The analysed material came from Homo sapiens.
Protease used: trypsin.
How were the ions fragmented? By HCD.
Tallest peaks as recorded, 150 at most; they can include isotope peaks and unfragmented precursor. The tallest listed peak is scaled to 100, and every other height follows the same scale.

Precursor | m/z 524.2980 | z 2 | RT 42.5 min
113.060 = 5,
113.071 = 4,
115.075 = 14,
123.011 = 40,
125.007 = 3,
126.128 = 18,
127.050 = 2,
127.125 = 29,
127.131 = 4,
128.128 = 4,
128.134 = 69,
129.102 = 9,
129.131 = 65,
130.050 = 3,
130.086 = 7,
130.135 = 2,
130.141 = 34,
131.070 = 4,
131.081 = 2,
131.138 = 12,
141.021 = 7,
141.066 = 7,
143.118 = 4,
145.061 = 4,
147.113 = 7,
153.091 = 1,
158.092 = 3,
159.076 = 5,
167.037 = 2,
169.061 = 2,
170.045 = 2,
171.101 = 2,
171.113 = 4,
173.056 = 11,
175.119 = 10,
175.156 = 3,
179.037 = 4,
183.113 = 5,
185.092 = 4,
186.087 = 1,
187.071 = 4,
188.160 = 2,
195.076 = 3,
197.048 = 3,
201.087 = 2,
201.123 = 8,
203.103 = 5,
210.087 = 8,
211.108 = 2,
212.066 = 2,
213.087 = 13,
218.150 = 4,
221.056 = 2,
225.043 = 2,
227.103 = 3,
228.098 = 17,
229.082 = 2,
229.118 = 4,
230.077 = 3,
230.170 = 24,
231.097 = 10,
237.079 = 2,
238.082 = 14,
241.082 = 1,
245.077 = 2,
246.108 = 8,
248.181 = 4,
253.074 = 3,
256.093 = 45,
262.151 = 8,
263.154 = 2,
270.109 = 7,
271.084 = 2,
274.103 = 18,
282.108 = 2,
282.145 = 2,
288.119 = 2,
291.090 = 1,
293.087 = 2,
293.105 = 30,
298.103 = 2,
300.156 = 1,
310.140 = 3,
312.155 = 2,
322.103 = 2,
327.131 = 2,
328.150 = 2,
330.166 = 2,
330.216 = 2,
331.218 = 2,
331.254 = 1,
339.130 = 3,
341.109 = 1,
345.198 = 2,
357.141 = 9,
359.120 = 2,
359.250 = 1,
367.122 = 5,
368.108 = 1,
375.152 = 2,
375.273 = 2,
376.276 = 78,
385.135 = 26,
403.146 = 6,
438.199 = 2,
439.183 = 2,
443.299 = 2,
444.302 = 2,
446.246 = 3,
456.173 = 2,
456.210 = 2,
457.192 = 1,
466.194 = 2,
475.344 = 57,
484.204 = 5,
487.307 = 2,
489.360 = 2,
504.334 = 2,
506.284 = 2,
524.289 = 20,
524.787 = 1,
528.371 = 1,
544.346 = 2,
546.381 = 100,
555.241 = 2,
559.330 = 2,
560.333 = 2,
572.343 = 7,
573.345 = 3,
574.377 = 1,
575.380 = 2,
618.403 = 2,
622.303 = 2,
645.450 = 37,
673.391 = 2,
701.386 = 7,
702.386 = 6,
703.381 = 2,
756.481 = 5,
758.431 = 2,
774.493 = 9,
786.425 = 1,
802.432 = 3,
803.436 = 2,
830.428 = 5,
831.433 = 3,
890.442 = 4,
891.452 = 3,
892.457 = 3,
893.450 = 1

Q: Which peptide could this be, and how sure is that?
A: DGTEVAVK(tmt)
Match probability: 99%

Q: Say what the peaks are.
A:
tag reporter 126.128
tag reporter 127.125
tag reporter 127.131
tag reporter 128.128
tag reporter 128.134
tag reporter 129.131
tag reporter 130.135
tag reporter 130.141
internal GT-CO 131.081
tag reporter 131.138
internal GT-H2O 141.066
internal VA-CO 143.118
a2+ 145.061
internal GT 159.076
internal VA 171.113
b2+ 173.056
internal EV-CO 201.123
internal TE-CO 203.103
internal EV-H2O 211.108
internal TE-H2O 213.087
internal EV 229.118
intact tag 230.170
internal TE 231.097
a3+ 246.108
b3-H2O+ 256.093
internal GTE-H2O 270.109
b3+ 274.103
internal EVA-H2O 282.145
internal GTE 288.119
internal EVA 300.156
internal TEV-H2O 312.155
internal TEV 330.166
y1-NH3+ 359.250
a4+ 375.152
y1+ 376.276
b4-H2O+ 385.135
b4+ 403.146
y2+ 475.344
b5-H2O+ 484.204
y3-H2O+ 528.371
y3+ 546.381
b6-H2O+ 555.241
y4+ 645.450
y5-H2O+ 756.481
y5+ 774.493

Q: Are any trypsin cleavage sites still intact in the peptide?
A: No.

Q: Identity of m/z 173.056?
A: At m/z 173.056 the ion is b2+, which denotes the first 2 residues (DG), charge 1+.